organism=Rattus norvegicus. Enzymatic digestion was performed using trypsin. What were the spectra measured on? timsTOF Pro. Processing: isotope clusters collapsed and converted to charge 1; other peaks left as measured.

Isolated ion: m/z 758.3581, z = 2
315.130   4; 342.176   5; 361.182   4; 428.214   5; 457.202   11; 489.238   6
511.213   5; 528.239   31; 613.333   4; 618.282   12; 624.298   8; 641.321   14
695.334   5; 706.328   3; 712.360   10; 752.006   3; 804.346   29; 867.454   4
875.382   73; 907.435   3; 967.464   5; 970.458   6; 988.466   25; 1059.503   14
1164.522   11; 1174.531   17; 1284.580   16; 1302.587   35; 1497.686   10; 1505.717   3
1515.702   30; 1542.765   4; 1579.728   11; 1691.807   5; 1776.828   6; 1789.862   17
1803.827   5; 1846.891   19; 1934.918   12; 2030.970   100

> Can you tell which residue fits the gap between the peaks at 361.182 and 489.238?
The peaks are 128.056 apart, matching glutamine (Q) with residue mass 128.059.

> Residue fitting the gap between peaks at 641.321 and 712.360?
Difference 71.039, in line with alanine (A) (residue mass 71.037).

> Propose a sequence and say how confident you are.
NVQDAIADAEQRGE (confidence 0.90)

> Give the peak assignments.
internal-QDA at 315.130; b3 at 342.176; y3 at 361.182; internal-QDAI at 428.214; b4 at 457.202; y4 at 489.238; b5-NH3 at 511.213; b5 at 528.239; y5 at 618.282; b6-NH3 at 624.298; b6 at 641.321; b7-NH3 at 695.334; b7 at 712.360; y7 at 804.346; y8 at 875.382; y9-H2O at 970.458; y9 at 988.466; y10 at 1059.503; y11 at 1174.531; y12-H2O at 1284.580; y12 at 1302.587; precursor at 1515.702

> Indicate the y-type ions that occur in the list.
y3, y4, y5, y7, y8, y9, y10, y11 and y12.

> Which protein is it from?
Keratin, type II cytoskeletal 2 epidermal (KRT2, P35908, Homo sapiens), residues 419 to 432.

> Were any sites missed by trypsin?
Yes: after R12 (1 in all).

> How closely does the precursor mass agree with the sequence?
m/z calculated: 758.3553. Resulting error: +3.6 ppm.